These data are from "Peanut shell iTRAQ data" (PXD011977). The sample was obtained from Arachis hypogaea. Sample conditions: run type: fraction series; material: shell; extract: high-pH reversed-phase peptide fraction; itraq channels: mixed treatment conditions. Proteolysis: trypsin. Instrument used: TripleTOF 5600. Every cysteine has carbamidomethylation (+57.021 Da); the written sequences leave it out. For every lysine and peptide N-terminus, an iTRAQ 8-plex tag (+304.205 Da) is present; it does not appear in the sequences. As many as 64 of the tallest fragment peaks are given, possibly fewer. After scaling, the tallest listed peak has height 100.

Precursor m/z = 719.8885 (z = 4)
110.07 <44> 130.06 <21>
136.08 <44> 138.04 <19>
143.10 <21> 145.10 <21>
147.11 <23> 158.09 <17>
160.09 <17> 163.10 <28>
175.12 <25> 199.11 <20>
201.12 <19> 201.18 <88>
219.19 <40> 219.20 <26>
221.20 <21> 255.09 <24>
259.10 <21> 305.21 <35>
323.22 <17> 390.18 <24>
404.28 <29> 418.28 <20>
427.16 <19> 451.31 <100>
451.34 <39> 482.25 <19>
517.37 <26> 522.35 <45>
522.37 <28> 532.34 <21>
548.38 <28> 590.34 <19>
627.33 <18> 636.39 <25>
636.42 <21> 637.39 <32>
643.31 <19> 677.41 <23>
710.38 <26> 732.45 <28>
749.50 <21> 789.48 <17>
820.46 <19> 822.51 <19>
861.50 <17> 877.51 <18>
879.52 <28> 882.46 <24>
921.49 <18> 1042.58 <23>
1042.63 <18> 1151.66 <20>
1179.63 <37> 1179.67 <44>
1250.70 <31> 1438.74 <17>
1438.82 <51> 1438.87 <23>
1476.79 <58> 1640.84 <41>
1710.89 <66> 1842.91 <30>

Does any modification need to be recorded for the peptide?
No, nothing to report.

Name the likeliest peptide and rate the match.
VLGTFGYHAPEYAMTGQLNAK, high, 99%

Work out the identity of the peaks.
451.31	y1
1710.89	b13
1476.79	b11
522.35	y2
110.07	imm. H
136.08	imm. Y
1179.63	b8
305.21	tag ion
1250.70	b9
404.28	b1
732.45	y4-17
879.52	b6
517.37	b2
636.39	y3
1042.58	b7
749.50	y4
822.51	b5
861.50	b6-18

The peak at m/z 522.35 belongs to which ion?
Peak at m/z 522.35, assigned y2: the last 2 residues (AK), charge 1+.

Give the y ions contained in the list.
y1, y2, y3 and y4.

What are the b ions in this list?
b1, b2, b5, b6, b7, b8, b9, b11 and b13.

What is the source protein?
non-specific serine/threonine protein kinase (Ahy_B06g080774, A0A444YIX7), residues 329 to 349; it is shared, with other genes numbering 5.